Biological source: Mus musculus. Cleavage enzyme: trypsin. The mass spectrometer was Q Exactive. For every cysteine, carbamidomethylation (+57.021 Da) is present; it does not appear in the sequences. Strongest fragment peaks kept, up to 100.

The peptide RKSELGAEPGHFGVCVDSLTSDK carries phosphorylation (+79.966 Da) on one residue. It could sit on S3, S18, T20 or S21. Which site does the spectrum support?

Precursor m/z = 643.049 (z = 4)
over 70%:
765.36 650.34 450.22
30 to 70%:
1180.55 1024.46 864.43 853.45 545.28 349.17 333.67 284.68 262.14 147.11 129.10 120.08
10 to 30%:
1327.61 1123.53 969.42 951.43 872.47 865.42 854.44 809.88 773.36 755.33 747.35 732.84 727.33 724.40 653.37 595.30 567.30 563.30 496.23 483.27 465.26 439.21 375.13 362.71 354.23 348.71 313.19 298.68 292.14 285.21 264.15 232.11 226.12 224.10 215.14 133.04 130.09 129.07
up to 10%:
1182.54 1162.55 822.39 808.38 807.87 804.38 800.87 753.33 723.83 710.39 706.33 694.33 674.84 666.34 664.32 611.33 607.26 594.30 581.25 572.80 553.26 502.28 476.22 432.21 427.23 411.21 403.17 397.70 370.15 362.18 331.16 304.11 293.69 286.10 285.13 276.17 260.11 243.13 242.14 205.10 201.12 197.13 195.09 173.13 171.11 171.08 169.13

Localization to S3 is in line with y6+ at 650.34, y7+ at 765.36 and y9+ at 1024.46; localization to S18 is not. The ions y4+ at 450.22, y6+ at 650.34 and y7+ at 765.36 fit S3 and not T20. The assignment to S3 agrees with y4+ at 450.22, y6+ at 650.34 and y7+ at 765.36, while the assignment to S21 does not. The modified residue is S3: RKS[Phospho]ELGAEPGHFGVCVDSLTSDK.

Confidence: 99%
Fragment annotation: 147.11 -> y1+, 262.14 -> y2+, 349.17 -> y3+, 450.22 -> y4+, 563.30 -> y5+, 650.34 -> y6+, 765.36 -> y7+, 864.43 -> y8+, 1024.46 -> y9+, 1123.53 -> y10+, 1180.55 -> y11+, 1327.61 -> y12+, 664.32 -> y12++, 732.84 -> y13++, 809.88 -> y15++, 285.21 -> b2+, 581.25 -> b4+, 694.33 -> b5+, 232.11 -> b5+++, 822.39 -> b7+, 951.43 -> b8+, 476.22 -> b8++, 553.26 -> b10++, 723.83 -> b13++, 773.36 -> b14++, 129.10 -> y1-H2O+, 130.09 -> y1-NH3+, 331.16 -> y3-H2O+, 432.21 -> y4-H2O+, 747.35 -> y7-H2O+, 1162.55 -> y11-H2O+, 800.87 -> y15-H2O++, 354.23 -> b3-H3PO4+, 483.27 -> b4-H3PO4+, 242.14 -> b4-H3PO4++, 298.68 -> b5-H3PO4++, 653.37 -> b6-H3PO4+, 804.38 -> b7-H2O+, 362.71 -> b7-H3PO4++, 853.45 -> b8-H3PO4+, 427.23 -> b8-H3PO4++, 572.80 -> b11-H3PO4++, 674.84 -> b13-H3PO4++, 666.34 -> a5+, 129.07 -> internal-GA, 171.11 -> internal-LG, 173.13 -> internal-SL-CO, 195.09 -> internal-GH, 197.13 -> internal-LT-H2O, 201.12 -> internal-SL, 205.10 -> internal-FG, 215.14 -> internal-LT, 243.13 -> internal-EL, 260.11 -> internal-VC, 285.13 -> internal-HF, 286.10 -> internal-TSD-H2O, 292.14 -> internal-PGH, 304.11 -> internal-TSD, 375.13 -> internal-CVD, 439.21 -> internal-PGHF, 496.23 -> internal-PGHFG, 595.30 -> internal-PGHFGV, 120.08 -> immonium F, 133.04 -> immonium C(cam)